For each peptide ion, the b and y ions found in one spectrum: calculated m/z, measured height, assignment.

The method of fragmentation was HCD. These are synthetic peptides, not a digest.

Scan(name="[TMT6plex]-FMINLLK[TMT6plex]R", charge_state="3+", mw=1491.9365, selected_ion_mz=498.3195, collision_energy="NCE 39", mass=[175.119,266.692,323.234,377.239,379.776,436.798,493.340,508.279,532.377,558.860,621.363,659.920,735.406,758.545,848.490,872.588,961.574,985.672,1116.712], i=[100,7,7,43,10,7,18,91,5,43,40,51,53,3,18,7,9,3,3], assignment=["y1","y2^2","y3^2","b1","y4^2","y5^2","y6^2","b2","y2","y7^2","b3","b7^2","b4","y4","b5","y5","b6","y6","y7"])

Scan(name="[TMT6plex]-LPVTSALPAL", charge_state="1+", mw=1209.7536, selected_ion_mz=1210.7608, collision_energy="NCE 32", mass=[300.192,343.254,413.276,440.307,539.375,640.423,727.455,798.492,868.514,911.576,1008.629,1079.666], i=[15,89,5,8,24,20,35,100,3,86,1,4], assignment=["y3","b1","y4","b2","b3","b4","b5","b6","y9","b7","b8","b9"])

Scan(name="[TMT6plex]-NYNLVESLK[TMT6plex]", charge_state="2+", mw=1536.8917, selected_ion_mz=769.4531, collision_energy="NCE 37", mass=[344.213,376.276,489.360,507.276,576.392,621.319,705.434,734.403,804.503,833.472,917.587,962.514,1031.630,1049.547,1162.631,1194.693], i=[84,77,27,43,70,100,72,85,54,57,23,55,24,33,11,19], assignment=["b1","y1","y2","b2","y3","b3","y4","b4","y5","b5","y6","b6","y7","b7","b8","y8"])

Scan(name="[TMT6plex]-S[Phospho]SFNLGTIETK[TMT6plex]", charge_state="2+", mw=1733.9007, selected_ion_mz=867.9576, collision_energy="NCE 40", mass=[376.276,397.169,477.323,484.201,606.366,631.269,719.450,745.312,820.498,858.396,877.519,915.417,990.603,1104.646,1251.715,1338.747], i=[88,27,100,4,66,4,29,15,18,4,49,2,14,10,5,4], assignment=["y1","b1","y2","b2","y3","b3","y4","b4","y5","b5","y6","b6","y7","y8","y9","y10"])

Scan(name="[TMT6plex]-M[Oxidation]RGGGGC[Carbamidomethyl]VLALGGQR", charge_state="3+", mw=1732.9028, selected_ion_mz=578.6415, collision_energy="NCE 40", mass=[175.119,265.656,267.157,303.178,357.716,360.199,381.200,417.220,461.215,510.749,530.305,567.292,601.342,602.810,647.350,679.359,714.426,921.423,973.525,1020.492,1030.546,1087.568,1144.589,1201.611], i=[52,2,2,2,6,7,2,60,13,12,59,14,100,9,7,25,71,2,4,3,3,3,5,12], assignment=["y1","y5^2","b2^2","y2","y7^2","y3","b6^2","y4","b7^2","b8^2","y5","b9^2","y6","b10^2","b4","y14^2","y7","b7","y9","b8","y10","y11","y12","y13"])

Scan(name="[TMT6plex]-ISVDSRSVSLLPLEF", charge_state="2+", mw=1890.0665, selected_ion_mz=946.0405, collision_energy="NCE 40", mass=[166.086,295.129,343.254,408.213,430.286,487.777,505.266,529.355,537.311,580.827,618.350,637.369,644.382,693.911,731.414,742.438,798.980,863.501,887.515,1073.615,1160.647,1247.699,1273.731,1362.726,1386.815,1548.827], i=[19,10,47,5,32,6,23,18,8,61,6,65,100,50,8,29,10,5,4,4,14,42,19,5,12,9], assignment=["y1","y2","b1","y3","b2","b7^2","y4","b3","b8^2","b9^2","y5","b10^2","b4","b11^2","b5","b12^2","b13^2","b14^2","b6","b8","b9","y11","b10","y12","b11","y14"])

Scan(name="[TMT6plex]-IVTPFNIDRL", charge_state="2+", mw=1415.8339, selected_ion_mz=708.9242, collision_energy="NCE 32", mass=[288.203,343.254,403.230,442.323,516.314,543.370,630.357,643.377,777.425,787.492,874.478,901.534,975.526,1014.619,1074.594,1129.646], i=[100,87,4,56,3,70,9,46,3,14,38,21,27,6,55,33], assignment=["y2","b1","y3","b2","y4","b3","y5","b9^2","y6","b5","y7","b6","y8","b7","y9","b8"])

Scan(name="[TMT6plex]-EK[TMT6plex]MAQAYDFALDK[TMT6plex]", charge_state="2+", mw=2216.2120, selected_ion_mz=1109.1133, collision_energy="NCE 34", mass=[359.213,376.276,491.303,604.387,675.424,698.371,716.471,771.905,807.424,822.492,847.511,918.548,921.479,930.010,937.519,1046.607,1100.583,1117.644,1171.620,1280.707,1299.678,1395.734,1841.951], i=[6,100,18,15,12,15,18,6,9,30,12,9,6,12,9,15,24,9,6,3,3,18,6], assignment=["b1","y1","y2","y3","y4","b8^2","b2","b9^2","b10^2","y5","b3","b4","b12^2","y12^2","y6","b5","y7","b6","y8","b7","y9","b8","b12"])